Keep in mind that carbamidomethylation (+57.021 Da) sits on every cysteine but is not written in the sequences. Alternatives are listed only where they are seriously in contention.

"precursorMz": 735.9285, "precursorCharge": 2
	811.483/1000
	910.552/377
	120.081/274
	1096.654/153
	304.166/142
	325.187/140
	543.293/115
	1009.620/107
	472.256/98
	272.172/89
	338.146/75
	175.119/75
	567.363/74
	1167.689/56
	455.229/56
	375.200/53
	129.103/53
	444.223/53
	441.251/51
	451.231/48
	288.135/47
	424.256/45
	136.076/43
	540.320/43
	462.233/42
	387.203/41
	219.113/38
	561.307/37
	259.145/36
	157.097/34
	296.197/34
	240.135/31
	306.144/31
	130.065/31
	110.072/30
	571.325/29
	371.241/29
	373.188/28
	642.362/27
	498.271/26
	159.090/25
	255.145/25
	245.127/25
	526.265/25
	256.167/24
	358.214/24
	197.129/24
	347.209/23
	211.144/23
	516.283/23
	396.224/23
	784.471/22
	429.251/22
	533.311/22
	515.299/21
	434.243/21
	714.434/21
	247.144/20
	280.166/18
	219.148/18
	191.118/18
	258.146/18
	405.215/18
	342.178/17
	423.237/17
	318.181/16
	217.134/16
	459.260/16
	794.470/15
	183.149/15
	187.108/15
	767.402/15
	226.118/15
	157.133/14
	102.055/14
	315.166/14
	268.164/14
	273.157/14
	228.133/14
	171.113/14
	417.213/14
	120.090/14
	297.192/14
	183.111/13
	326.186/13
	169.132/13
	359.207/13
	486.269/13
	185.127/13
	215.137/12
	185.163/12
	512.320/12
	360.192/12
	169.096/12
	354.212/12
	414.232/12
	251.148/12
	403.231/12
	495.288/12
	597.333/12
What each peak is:
120.081 → imm. F
129.103 → a2
157.097 → b2
169.096 → int(SV-H2O)
169.132 → int(VP-CO)
175.119 → y1
187.108 → int(SV)
191.118 → int(FA-CO)
197.129 → int(VP)
217.134 → int(PF-CO)
219.113 → int(FA)
219.148 → int(VF-CO)
240.135 → int(ASV-H2O)
245.127 → int(PF)
247.144 → int(VF)
255.145 → y2-NH3
258.146 → int(ASV)
272.172 → y2
288.135 → int(FAS-H2O)
296.197 → int(VVP)
304.166 → b3
306.144 → int(FAS)
318.181 → int(VFA)
347.209 → a4
354.212 → y3-NH3
371.241 → y3
375.200 → b4
405.215 → int(VFAS)
434.243 → a5
441.251 → int(VPFP)
444.223 → b5-H2O
462.233 → b5
533.311 → a6
540.320 → y10-NH3++
543.293 → b6-H2O
561.307 → b6
567.363 → y5
642.362 → b7-H2O
714.434 → y6
811.483 → y7
910.552 → y8
1009.620 → y9
1096.654 → y10
1167.689 → y11
Leading candidate: GVFASVVPFPVVPR, 99%
Calculated mass: 1469.8395 Da; Precursor mass error: +2.0 ppm; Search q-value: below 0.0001; Protein match: 8-amino-7-oxononanoate synthase (FRAAL5974, Q0RD74); Taxon: Frankia alni; Observed mass: 1469.842 Da

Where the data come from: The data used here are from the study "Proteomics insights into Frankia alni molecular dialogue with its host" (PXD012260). The biological source of the sample is Frankia alni ACN14a. The sample: strain: ACN14a. Proteins were proteolysed with trypsin. Instrument | Q Exactive.